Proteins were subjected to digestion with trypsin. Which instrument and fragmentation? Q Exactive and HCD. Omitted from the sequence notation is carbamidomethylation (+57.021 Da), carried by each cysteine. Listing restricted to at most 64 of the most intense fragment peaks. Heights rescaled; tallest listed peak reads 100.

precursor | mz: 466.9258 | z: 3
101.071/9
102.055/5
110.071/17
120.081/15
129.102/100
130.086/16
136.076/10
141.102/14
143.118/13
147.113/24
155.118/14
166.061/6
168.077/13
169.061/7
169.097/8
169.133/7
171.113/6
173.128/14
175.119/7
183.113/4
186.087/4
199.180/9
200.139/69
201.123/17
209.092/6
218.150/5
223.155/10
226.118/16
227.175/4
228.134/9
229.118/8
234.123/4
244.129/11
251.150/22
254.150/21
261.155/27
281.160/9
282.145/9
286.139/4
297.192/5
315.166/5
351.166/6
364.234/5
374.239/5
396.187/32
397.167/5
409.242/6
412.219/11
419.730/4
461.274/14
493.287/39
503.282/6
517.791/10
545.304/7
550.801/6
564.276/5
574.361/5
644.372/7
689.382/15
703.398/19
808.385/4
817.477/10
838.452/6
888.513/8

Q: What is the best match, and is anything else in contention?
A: QGIDPAKDLSINK
Estimated probability: 99%

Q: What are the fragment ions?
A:
147.113,y1
261.155,y2
374.239,y3
461.274,y4
574.361,y5
689.382,y6
817.477,y7
409.242,y7^2
888.513,y8
493.287,y9^2
550.801,y10^2
186.087,b2
129.102,y1-H2O
130.086,y1-NH3
244.129,y2-NH3
168.077,b2-H2O
169.061,b2-NH3
281.160,b3-H2O
282.145,b3-NH3
396.187,b4-H2O
397.167,b4-NH3
564.276,b6-H2O
808.385,b8-NH3
101.071,a1
286.139,int GID
297.192,int PAK
315.166,int AKD
412.219,int DPAK
Likely interfering peptide: LHIPVGHVEAGLR (3+), giving y1 175.119, b2 251.150, b3 364.234, y5 545.304, y6 644.372, y8 838.452